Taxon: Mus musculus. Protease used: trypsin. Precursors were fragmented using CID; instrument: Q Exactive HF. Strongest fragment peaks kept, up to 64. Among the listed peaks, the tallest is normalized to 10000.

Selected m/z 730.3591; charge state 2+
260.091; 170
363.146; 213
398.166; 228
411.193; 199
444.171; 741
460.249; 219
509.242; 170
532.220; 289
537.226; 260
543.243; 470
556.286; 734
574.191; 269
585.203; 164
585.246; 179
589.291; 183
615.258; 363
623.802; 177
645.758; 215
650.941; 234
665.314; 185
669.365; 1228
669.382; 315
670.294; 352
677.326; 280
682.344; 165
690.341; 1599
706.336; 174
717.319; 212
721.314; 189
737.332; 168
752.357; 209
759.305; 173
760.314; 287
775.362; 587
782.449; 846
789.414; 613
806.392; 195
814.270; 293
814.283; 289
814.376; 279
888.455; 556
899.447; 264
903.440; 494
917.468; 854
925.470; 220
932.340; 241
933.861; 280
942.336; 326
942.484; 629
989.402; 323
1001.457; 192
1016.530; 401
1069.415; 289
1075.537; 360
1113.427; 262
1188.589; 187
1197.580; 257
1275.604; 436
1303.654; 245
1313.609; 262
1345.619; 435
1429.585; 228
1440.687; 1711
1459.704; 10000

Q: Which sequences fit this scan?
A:
1. PSSGDVQVTEDAVR (99%)

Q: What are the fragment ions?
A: y4 = 460.249, y5 = 589.291, y6 = 690.341, y7 = 789.414, y8 = 917.468, y9 = 1016.530, y11 = 1188.589, y12 = 1275.604, b5 = 444.171, b6 = 543.243, y8-H2O = 899.447, y13-NH3 = 1345.619, b8-H2O = 752.357, precursor = 1459.704

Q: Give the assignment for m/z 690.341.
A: What appears at m/z 690.341 is y6, namely the last 6 residues (TEDAVR), charge 1+.

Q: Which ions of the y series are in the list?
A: y4, y5, y6, y7, y8, y9, y11 and y12.